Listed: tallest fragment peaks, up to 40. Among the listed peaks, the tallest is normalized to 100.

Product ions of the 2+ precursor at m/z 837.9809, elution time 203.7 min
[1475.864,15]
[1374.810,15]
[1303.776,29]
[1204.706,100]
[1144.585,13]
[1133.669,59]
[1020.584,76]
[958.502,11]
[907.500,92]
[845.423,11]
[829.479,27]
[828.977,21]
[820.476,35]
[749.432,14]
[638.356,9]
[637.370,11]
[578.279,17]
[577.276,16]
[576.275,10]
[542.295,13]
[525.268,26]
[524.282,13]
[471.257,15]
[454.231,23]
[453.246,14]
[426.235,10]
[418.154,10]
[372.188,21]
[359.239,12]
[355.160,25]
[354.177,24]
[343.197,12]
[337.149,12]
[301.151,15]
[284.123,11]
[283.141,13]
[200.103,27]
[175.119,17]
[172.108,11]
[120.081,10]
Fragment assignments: 175.119 (y1 +R); 359.239 (y3 +AL); 749.432 (y6 +NYL); 820.476 (y7 +A); 907.500 (y8 +S); 1020.584 (y9 +L); 1133.669 (y10 +L); 1204.706 (y11 +A); 1303.776 (y12 +V); 1374.810 (y13 +A); 1475.864 (y14 +T); 200.103 (b2 +QA); 301.151 (b3 +T); 372.188 (b4 +A); 471.257 (b5 +V); 542.295 (b6 +A); 283.141 (b3-H2O); 284.123 (b3-NH3); 354.177 (b4-H2O); 355.160 (b4-NH3); 453.246 (b5-H2O); 454.231 (b5-NH3); 524.282 (b6-H2O); 525.268 (b6-NH3); 637.370 (b7-H2O); 638.356 (b7-NH3); 172.108 (a2); 828.977 (prec-H2O++); 343.197 (int(ATAV)); 829.479 (prec-H2O++ isotope)
Potential peptides:
1) QATAVALLSANYLALR | 99%
PTMs: none; Formula: C75H127N21O22; Matched intensity: 87%; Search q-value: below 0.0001

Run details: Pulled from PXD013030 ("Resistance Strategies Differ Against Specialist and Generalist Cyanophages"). Recorded for this sample: organism: Synechococcus; treatment: cyanophage infection. Digestion: trypsin. Recorded with HCD fragmentation (instrument: Q Exactive).